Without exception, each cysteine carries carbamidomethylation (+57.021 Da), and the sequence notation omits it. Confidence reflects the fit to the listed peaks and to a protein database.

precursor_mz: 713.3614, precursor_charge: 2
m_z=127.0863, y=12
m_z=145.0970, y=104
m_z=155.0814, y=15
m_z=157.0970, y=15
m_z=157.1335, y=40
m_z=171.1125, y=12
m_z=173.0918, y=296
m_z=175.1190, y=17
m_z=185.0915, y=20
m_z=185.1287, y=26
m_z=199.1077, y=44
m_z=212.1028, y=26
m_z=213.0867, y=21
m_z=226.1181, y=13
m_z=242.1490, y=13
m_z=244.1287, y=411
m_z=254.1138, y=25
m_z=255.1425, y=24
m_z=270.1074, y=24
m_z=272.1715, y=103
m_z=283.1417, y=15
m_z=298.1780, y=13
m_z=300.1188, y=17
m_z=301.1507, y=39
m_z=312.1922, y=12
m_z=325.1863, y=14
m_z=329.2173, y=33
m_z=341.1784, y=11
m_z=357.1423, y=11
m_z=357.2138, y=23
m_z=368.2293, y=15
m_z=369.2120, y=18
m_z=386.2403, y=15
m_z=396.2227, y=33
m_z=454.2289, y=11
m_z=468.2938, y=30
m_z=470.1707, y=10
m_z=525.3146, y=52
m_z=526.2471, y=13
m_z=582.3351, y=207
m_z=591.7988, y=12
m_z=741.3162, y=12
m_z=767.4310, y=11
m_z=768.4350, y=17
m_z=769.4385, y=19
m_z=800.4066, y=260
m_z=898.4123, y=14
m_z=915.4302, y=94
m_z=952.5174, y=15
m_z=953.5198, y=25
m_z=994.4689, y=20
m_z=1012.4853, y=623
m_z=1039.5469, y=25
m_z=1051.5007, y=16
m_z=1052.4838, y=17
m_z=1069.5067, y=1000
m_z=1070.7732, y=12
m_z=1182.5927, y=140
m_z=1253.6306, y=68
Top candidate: TAALGPDSMGGPVPR - near certain, 99%
Mods: none
Chemical formula: C60H100N18O20S
Calculated mass: 1424.7082 Da
Precursor error: +0.0 ppm
Measured neutral mass: 1424.708 Da
Fragment matches: [(145.0970, "a2"), (155.0814, "b2-H2O"), (157.1335, "int(AL-CO)"), (171.1125, "int(LG)"), (173.0918, "b2"), (175.1190, "y1"), (185.0915, "int(PD-CO)"), (185.1287, "int(AL)"), (212.1028, "int(GGP)"), (213.0867, "int(PD)"), (226.1181, "b3-H2O"), (242.1490, "int(ALG)"), (244.1287, "b3"), (255.1425, "y2-NH3"), (270.1074, "int(GPD)"), (272.1715, "y2"), (300.1188, "int(PDS)"), (329.2173, "a4"), (357.1423, "int(GPDS)"), (357.2138, "b4"), (396.2227, "b5-H2O"), (468.2938, "y4"), (525.3146, "y5"), (526.2471, "y11-H2O++"), (582.3351, "y6"), (591.7988, "y12++"), (800.4066, "y8"), (898.4123, "y9-NH3"), (915.4302, "y9"), (994.4689, "y10-H2O"), (1012.4853, "y10"), (1051.5007, "y11-H2O"), (1052.4838, "y11-NH3"), (1069.5067, "y11"), (1182.5927, "y12"), (1253.6306, "y13")]

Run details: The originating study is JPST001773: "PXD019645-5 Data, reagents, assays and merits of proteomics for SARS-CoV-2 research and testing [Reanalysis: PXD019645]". Cell lysate digested and fractionated offline (about 48 fractions); fractions analysed by LC-MS/MS on an Orbitrap Fusion Lumos, processed with MaxQuant. Digested with trypsin. Spectra were acquired on Orbitrap Fusion Lumos.